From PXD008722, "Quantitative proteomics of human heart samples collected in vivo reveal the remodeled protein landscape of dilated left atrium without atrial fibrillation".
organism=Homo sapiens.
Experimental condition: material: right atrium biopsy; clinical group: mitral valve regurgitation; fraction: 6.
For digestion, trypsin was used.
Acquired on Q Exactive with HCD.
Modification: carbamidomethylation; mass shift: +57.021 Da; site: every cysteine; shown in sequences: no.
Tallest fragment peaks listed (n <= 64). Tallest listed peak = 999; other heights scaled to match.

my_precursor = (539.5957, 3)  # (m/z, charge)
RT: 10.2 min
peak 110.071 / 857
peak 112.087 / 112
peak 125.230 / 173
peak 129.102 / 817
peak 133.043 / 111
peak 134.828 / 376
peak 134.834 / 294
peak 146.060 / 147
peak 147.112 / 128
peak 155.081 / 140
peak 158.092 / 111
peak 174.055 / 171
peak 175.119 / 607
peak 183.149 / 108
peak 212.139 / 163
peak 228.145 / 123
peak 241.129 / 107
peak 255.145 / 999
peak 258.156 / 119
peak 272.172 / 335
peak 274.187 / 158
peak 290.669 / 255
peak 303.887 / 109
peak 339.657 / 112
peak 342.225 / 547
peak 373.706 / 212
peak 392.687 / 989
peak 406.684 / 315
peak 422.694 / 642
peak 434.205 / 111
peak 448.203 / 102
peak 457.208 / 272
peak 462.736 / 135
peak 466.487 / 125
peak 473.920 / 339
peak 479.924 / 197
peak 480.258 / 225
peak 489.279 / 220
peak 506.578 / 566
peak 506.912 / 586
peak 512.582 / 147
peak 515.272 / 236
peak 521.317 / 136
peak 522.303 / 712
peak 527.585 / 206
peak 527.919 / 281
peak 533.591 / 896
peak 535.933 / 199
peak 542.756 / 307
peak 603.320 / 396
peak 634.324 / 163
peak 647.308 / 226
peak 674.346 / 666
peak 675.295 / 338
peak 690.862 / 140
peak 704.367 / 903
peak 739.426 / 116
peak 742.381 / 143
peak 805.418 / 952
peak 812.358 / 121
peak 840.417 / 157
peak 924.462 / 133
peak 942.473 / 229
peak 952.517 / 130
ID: RAPW[+3.9949]CHTTNSQVR
ID confidence: 85%
Runners-up: none close
PTMs: oxidation to kynurenine on W4
Chemical formula: C66H105N25O21S
Precursor error: +0.9 ppm
Matched intensity: 36%
Backbone bonds with an ion: 9 of 12
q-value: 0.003
Source protein: Plasminogen (PLG, P00747)
Species: Homo sapiens
Precursor neutral mass: 1615.765 Da
Peak annotations:
peak 110.071 / 857 Imm-H
peak 112.087 / 112 Imm-R-17
peak 125.230 / 173 ?
peak 129.102 / 817 ?
peak 133.043 / 111 Imm-C(cam)
peak 134.828 / 376 ?
peak 134.834 / 294 ?
peak 146.060 / 147 ?
peak 147.112 / 128 ?
peak 155.081 / 140 ?
peak 158.092 / 111 y1-17
peak 174.055 / 171 ?
peak 175.119 / 607 y1
peak 183.149 / 108 ?
peak 212.139 / 163 ?
peak 228.145 / 123 b2
peak 241.129 / 107 ?
peak 255.145 / 999 ?
peak 258.156 / 119 ?
peak 272.172 / 335 ?
peak 274.187 / 158 y2
peak 290.669 / 255 ?
peak 303.887 / 109 ?
peak 339.657 / 112 ?
peak 342.225 / 547 ?
peak 373.706 / 212 ?
peak 392.687 / 989 ?
peak 406.684 / 315 b6^2
peak 422.694 / 642 ?
peak 434.205 / 111 ?
peak 448.203 / 102 b7-18^2
peak 457.208 / 272 b7^2
peak 462.736 / 135 y8-18^2
peak 466.487 / 125 ?
peak 473.920 / 339 ?
peak 479.924 / 197 ?
peak 480.258 / 225 ?
peak 489.279 / 220 y4
peak 506.578 / 566 ?
peak 506.912 / 586 ?
peak 512.582 / 147 ?
peak 515.272 / 236 b4
peak 521.317 / 136 ?
peak 522.303 / 712 ?
peak 527.585 / 206 ?
peak 527.919 / 281 ?
peak 533.591 / 896 parent-18^3
peak 535.933 / 199 ?
peak 542.756 / 307 y9-18^2
peak 603.320 / 396 y5
peak 634.324 / 163 ?
peak 647.308 / 226 ?
peak 674.346 / 666 ?
peak 675.295 / 338 ?
peak 690.862 / 140 ?
peak 704.367 / 903 y6
peak 739.426 / 116 ?
peak 742.381 / 143 ?
peak 805.418 / 952 y7
peak 812.358 / 121 b6
peak 840.417 / 157 ?
peak 924.462 / 133 y8-18
peak 942.473 / 229 y8
peak 952.517 / 130 ?